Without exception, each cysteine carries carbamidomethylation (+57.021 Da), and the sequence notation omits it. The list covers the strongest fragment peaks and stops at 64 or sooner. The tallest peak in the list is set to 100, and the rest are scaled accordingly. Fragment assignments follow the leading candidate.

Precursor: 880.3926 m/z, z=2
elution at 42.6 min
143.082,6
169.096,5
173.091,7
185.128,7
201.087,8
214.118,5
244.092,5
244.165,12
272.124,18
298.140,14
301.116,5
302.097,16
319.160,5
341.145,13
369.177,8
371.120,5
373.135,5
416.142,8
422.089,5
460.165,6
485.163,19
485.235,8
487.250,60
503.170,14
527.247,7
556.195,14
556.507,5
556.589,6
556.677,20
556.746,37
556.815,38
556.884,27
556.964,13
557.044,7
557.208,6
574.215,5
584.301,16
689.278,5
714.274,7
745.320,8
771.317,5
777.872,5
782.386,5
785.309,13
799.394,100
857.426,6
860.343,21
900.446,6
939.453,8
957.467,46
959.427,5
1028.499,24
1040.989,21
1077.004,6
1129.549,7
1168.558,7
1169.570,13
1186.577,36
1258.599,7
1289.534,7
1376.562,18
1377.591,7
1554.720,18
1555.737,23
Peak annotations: y9 (799.394); y5 (487.250); y11 (957.467); y14 (1186.577); y12 (1028.499); b10 (860.343); b5-18 (485.163); int EGD (302.097); b5 (503.170); b6-18 (556.195); b9-18 (785.309); int PAGD (341.145); b4 (416.142); y11-18 (939.453); y13 (1129.549); int TA (173.091); y14-18 (1168.558); b8-18 (714.274); y10 (900.446); y3 (319.160); b6 (574.215); b3 (301.116); b2 (244.092); int PA (169.096)
Match: [+43.0058]-AEGDSAGTAGTPGGTPAGDK (prob. 99%)
PTMs: carbamylation on the N-terminus
Chemical formula: C69H110N22O32
Precursor mass error: +2.8 ppm
Backbone bonds with an ion: 12 of 19
From protein: SWI/SNF-related matrix-associated actin-dependent regulator of chromatin subfamily D member 2 (SMARCD2, Q92925)
Protein positions: 207-226
Species: Homo sapiens
Residues the ladder does not order: A1-E2, P12-T15, P16-A17, G18-K20

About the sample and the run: Sample origin: Homo sapiens. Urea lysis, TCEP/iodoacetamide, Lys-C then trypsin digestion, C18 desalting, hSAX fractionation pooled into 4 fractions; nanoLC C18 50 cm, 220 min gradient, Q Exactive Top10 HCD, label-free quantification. Experimental condition: strain: NB4; material: cells; medium: RPMI-1640; method: label-free nanoLC-MS/MS, Q Exactive, Top10 HCD. The proteins underwent trypsin digestion. Precursor fragmentation: HCD.